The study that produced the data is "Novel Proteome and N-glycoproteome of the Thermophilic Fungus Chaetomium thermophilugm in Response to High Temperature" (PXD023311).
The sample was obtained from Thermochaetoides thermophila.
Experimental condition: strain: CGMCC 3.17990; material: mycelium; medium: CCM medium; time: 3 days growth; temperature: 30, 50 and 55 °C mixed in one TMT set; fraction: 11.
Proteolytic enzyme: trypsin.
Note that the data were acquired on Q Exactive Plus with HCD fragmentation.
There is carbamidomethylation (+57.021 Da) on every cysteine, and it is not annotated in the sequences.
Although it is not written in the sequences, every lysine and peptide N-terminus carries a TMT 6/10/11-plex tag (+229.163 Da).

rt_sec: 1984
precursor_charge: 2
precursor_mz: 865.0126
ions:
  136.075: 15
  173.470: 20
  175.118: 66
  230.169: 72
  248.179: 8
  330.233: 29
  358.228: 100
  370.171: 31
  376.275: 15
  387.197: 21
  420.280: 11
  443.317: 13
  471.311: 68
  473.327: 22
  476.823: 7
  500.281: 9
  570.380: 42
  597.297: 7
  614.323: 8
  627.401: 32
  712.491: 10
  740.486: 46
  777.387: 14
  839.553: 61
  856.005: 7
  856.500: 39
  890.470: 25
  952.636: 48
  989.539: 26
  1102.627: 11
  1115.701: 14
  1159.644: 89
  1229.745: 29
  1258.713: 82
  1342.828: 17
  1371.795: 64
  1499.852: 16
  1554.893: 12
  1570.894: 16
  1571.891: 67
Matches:
1) QIVGLVLYNLPDR - very high
Molecular formula: C77[13C]4H134N19[15N]O21; Calculated mass: 1728.0137 Da; Precursor error: -1.8 ppm; Intensity explained: 86%; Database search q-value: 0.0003; Protein match: Glucanase (CTHT_0042000, G0SAE6); Position in protein: 110-122; Organism: Chaetomium thermophilum; Precursor neutral mass: 1728.011 Da; Order taken from the database: P11-D12
Peak labels:
175.118: y1+
387.197: y3+
500.281: y4+
614.323: y5+
777.387: y6+
890.470: y7+
989.539: y8+
1102.627: y9+
1159.644: y10+
1258.713: y11+
1371.795: y12+
358.228: b1+
471.311: b2+
570.380: b3+
627.401: b4+
740.486: b5+
839.553: b6+
952.636: b7+
1115.701: b8+
1229.745: b9+
1342.828: b10+
1554.893: b12+
370.171: y3-NH3+
597.297: y5-NH3+
330.233: a1+
443.317: a2+
712.491: a5+
856.005: parent-H2O++
856.500: parent-NH3++
136.075: immonium Y
230.169: intact tag